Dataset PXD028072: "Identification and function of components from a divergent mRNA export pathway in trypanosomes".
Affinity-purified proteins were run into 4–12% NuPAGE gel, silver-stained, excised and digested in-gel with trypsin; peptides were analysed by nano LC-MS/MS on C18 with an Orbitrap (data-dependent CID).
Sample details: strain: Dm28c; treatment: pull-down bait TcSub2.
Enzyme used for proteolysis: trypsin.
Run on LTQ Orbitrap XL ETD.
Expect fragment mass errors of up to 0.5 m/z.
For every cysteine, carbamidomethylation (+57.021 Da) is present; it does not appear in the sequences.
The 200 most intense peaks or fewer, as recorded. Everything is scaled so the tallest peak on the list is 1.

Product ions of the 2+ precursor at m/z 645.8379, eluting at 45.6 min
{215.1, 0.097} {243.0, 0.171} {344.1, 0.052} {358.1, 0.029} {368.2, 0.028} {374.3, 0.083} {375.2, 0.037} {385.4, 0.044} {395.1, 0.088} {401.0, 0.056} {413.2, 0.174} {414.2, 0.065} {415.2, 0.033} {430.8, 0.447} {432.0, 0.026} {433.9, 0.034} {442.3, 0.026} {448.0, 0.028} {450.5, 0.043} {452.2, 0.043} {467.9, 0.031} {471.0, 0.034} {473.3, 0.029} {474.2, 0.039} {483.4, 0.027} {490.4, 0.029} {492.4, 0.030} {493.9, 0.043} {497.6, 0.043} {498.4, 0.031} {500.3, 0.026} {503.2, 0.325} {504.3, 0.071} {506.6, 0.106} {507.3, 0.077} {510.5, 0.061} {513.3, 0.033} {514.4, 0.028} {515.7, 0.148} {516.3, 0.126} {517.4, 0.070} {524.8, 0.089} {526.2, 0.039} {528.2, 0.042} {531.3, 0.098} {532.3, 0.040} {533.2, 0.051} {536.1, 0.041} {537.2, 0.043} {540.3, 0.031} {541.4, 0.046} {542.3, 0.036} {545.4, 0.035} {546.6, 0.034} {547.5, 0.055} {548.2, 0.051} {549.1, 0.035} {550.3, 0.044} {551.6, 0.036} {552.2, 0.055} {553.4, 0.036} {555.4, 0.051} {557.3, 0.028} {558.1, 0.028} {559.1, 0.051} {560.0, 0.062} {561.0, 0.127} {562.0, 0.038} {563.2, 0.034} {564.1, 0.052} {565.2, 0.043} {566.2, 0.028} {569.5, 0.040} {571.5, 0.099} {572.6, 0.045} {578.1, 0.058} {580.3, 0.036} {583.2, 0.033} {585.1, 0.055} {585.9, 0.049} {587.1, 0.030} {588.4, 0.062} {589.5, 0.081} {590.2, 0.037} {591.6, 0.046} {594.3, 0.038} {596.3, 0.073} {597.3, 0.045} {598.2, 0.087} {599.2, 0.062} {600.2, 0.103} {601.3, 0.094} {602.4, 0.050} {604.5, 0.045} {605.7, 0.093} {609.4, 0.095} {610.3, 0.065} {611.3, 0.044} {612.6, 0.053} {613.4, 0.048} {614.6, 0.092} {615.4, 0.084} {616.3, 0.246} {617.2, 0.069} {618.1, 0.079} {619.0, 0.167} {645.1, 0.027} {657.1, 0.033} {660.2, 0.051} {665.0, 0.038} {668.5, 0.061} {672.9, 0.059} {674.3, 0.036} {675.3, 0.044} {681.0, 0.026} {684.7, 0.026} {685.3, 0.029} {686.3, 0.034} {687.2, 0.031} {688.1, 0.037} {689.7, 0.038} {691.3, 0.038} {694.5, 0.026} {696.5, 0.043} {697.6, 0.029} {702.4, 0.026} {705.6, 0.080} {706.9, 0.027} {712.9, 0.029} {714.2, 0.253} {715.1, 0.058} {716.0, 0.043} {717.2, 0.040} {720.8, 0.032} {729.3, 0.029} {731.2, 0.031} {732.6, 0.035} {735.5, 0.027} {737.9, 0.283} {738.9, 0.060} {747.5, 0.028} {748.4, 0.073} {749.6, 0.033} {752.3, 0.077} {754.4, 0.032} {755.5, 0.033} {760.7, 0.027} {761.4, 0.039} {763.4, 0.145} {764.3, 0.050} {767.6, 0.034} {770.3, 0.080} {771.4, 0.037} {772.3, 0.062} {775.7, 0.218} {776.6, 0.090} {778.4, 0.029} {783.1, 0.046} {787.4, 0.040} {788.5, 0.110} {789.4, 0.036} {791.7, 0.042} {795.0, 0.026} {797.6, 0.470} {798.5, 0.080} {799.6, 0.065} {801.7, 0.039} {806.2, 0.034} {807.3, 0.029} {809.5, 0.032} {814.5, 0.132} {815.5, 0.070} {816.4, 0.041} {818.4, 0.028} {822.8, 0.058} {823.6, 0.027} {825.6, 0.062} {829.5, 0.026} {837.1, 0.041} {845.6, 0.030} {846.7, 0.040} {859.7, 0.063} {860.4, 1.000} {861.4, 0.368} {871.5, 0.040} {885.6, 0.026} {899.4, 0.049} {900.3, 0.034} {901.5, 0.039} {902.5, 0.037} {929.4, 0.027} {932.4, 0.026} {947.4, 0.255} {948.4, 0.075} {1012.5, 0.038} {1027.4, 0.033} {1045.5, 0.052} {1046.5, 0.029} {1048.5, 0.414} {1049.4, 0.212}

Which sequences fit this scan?
LETSPFIEQAR
Confidence: near certain, 99%

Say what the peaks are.
215.1 is a2, 243.0 is b2, 344.1 is b3, 374.3 is y3, 413.2 is b4-H2O, 414.2 is b4-H2O iso1, 430.8 is y7(2+), 503.2 is y4, 504.3 is y4 iso1, 524.8 is y9(2+), 528.2 is b5, 589.5 is y10(2+), 598.2 is y5-H2O, 616.3 is y5, 617.2 is y5 iso1, 675.3 is b6, 763.4 is y6, 764.3 is y6 iso1, 788.5 is b7, 789.4 is b7 iso1, 860.4 is y7, 861.4 is y7 iso1, 947.4 is y8, 948.4 is y8 iso1, 1045.5 is b9, 1046.5 is b9 iso1, 1048.5 is y9, 1049.4 is y9 iso1

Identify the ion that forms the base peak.
The peak at m/z 860.4 is y7: the last 7 residues (PFIEQAR), charge 1+.

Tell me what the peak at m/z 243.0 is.
Identity of m/z 243.0: b2 - the first 2 residues (LE), charge 1+.